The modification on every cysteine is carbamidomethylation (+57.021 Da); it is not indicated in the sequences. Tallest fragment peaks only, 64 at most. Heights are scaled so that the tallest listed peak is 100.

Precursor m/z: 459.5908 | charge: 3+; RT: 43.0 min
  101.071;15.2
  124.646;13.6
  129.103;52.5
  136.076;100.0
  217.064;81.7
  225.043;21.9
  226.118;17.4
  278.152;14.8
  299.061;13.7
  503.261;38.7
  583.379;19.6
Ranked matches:
#1 KLVELYQPQMK (0.90)
Modified residues: none
Molecular formula: C63H105N15O17S
Theoretical neutral mass: 1375.7534 Da
Mass error: -2.0 ppm
Matched intensity: 66%
Backbone bonds with an ion: 3 of 10
Neutral mass: 1375.751 Da
Residues the ladder does not order: K1-L5, Y6-Q7, P8-Q9, M10-K11
Peaks accounted for: imm(Q) = 101.071; y1-H2O = 129.103; imm(Y) = 136.076; int. QP = 226.118; y2 = 278.152; y4 = 503.261; b5 = 583.379

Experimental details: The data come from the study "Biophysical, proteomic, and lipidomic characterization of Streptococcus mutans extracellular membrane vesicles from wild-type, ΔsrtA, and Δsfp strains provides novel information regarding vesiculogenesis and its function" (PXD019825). The sample under study is from Streptococcus mutans serotype C. Recorded for this sample: material: cytoplasmic membrane; medium: Terleckyj defined medium; genotype: sfp deletion. The proteins were cleaved with trypsin. The measurements were made on Q Exactive HF.